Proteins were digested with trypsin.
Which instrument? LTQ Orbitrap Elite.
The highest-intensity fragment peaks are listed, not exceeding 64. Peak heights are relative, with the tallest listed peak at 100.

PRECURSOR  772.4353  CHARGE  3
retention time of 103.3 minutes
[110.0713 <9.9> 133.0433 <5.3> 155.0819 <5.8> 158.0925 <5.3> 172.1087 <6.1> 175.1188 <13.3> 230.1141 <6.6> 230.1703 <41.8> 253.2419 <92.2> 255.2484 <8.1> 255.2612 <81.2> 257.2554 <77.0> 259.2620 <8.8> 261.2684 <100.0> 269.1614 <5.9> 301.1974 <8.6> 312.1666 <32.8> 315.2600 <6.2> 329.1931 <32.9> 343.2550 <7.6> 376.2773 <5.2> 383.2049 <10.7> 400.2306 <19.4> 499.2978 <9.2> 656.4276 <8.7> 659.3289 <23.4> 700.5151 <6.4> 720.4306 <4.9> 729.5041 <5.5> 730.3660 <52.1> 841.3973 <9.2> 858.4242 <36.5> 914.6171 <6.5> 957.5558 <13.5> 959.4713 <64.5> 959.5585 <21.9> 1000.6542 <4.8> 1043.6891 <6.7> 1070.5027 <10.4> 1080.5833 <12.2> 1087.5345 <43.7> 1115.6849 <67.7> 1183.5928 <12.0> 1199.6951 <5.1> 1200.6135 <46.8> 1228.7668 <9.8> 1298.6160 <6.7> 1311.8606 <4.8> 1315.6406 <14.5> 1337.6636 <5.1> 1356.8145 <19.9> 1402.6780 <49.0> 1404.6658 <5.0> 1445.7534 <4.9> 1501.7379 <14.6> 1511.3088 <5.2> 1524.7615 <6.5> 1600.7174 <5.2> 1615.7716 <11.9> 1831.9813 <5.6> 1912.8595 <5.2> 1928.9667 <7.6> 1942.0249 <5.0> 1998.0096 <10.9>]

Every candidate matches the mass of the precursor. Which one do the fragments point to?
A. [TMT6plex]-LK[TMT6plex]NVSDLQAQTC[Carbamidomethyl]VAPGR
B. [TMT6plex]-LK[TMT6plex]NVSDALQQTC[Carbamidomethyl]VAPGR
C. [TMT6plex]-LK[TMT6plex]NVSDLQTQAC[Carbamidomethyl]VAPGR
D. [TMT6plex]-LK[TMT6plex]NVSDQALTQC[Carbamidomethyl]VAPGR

The answer is C.

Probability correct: 0.99
Peak identities:
mz,ion
133.0433,immonium C(cam)
155.0819,int PG
158.0925,y1-NH3
175.1188,y1
230.1141,int QT
230.1703,intact tag
312.1666,y3-NH3
315.2600,a1
329.1931,y3
343.2550,b1
383.2049,y4-NH3
400.2306,y4
499.2978,y5
659.3289,y6
700.5151,b2
720.4306,b9-H2O²⁺
730.3660,y7
841.3973,y8-NH3
858.4242,y8
959.4713,y9
1000.6542,b5
1070.5027,y10-NH3
1087.5345,y10
1115.6849,b6
1183.5928,y11-NH3
1200.6135,y11
1228.7668,b7
1298.6160,y12-NH3
1315.6406,y12
1356.8145,b8
1402.6780,y13
1501.7379,y14
1615.7716,y15